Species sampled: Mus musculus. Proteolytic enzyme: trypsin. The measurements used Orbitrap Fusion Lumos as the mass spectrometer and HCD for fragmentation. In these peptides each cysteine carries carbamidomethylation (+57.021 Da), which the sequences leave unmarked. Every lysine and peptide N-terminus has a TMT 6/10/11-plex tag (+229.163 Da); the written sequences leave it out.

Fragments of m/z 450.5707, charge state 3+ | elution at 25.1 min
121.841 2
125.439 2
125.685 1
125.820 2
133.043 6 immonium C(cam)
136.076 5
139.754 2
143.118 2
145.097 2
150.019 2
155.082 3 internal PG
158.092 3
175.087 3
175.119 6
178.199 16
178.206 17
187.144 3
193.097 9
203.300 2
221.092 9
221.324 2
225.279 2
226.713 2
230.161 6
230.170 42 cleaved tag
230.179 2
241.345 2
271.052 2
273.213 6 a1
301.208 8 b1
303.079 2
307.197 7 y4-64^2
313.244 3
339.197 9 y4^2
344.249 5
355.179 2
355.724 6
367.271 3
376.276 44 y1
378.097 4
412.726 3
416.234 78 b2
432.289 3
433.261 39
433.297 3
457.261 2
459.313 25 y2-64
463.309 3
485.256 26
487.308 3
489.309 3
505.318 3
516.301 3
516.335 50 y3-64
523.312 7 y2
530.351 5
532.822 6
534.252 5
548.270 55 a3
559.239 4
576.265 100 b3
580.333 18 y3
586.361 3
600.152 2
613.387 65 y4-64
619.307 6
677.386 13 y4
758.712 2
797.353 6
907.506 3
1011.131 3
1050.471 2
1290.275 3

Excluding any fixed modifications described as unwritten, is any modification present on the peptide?
Yes, specifically oxidation on M7.

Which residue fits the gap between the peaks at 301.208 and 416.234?
The step is 115.026; aspartate (D) has residue mass 115.027 and matches it.

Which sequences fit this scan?
* ADCPPGM[Oxidation]K [0.99]

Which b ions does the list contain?
b1, b2 and b3.

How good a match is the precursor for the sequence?
The computed m/z is 450.5701; the error is therefore +1.3 ppm.

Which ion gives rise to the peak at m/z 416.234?
m/z 416.234 is identified as b2, representing the first 2 residues (AD), charge 1+.

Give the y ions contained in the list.
y1, y2, y3 and y4.